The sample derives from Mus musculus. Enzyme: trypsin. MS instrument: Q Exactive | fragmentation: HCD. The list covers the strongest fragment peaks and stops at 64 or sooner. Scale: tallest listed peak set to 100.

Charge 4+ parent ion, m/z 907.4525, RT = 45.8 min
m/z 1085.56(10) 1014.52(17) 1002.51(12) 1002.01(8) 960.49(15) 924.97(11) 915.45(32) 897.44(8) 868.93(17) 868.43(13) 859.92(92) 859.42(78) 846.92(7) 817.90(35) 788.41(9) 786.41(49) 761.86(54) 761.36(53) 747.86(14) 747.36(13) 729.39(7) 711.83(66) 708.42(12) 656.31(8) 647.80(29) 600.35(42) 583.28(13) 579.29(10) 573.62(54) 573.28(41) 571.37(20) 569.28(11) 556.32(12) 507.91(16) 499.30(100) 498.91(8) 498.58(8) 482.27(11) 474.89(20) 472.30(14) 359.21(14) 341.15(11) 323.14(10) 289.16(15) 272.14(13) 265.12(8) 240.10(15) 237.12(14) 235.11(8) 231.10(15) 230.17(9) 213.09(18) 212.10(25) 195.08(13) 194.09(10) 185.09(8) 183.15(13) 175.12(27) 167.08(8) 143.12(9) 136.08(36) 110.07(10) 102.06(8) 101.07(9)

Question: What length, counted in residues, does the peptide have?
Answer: Its length is 29 residues.

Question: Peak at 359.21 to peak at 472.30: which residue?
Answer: Subtraction gives 113.09, which matches the residue mass of leucine or isoleucine (L/I) (113.08).

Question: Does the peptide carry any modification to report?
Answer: Yes. What should be reported: a TMT 6/10/11-plex tag on the N-terminus, carbamidomethylation on C5 and carbamidomethylation on C6.

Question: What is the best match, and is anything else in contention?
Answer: (tmt)-EIVHC(cam)C(cam)HEQVLTLATEQTYAVEGETPINR
ID confidence: near certain

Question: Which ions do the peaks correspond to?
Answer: {"175.12": "y1 +R", "289.16": "y2 +N", "499.30": "y4 +PI", "600.35": "y5 +T", "729.39": "y6 +E", "786.41": "y7 +G", "915.45": "y8 +E", "1014.52": "y9 +V", "1085.56": "y10 +A", "359.21": "b1 +(tmt)-E", "472.30": "b2 +I", "571.37": "b3 +V", "708.42": "b4 +H", "583.28": "b7++ +C(cam)C(cam)H", "647.80": "b8++ +E", "711.83": "b9++ +Q", "474.89": "b9+++", "761.36": "b10++ +V", "507.91": "b10+++", "817.90": "b11++ +L", "868.43": "b12++ +T", "579.29": "b12+++", "924.97": "b13++ +L", "960.49": "b14++ +A", "272.14": "y2-NH3", "482.27": "y4-NH3", "897.44": "y8-H2O", "859.42": "b12-H2O++", "1002.01": "b15-H2O++", "213.09": "TE-H2O internal", "231.10": "TE internal", "235.11": "YA internal", "237.12": "TY-CO internal", "265.12": "TY internal", "101.07": "immonium Q", "102.06": "immonium E", "110.07": "immonium H", "136.08": "immonium Y", "230.17": "cleaved tag", "761.86": "b10++ isotope", "859.92": "b12-H2O++ isotope", "868.93": "b12++ isotope", "1002.51": "b15-H2O++ isotope"}

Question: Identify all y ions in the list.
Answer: y1, y2, y4, y5, y6, y7, y8, y9 and y10.

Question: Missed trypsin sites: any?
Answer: No missed sites.

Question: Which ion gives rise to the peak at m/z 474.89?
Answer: The signal at m/z 474.89 corresponds to b9+++, namely the first 9 residues (EIVHCCHEQ), charge 3+.

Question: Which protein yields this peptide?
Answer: Popeye domain-containing protein 2 (Popdc2, Q9ES82), residues 128 to 156.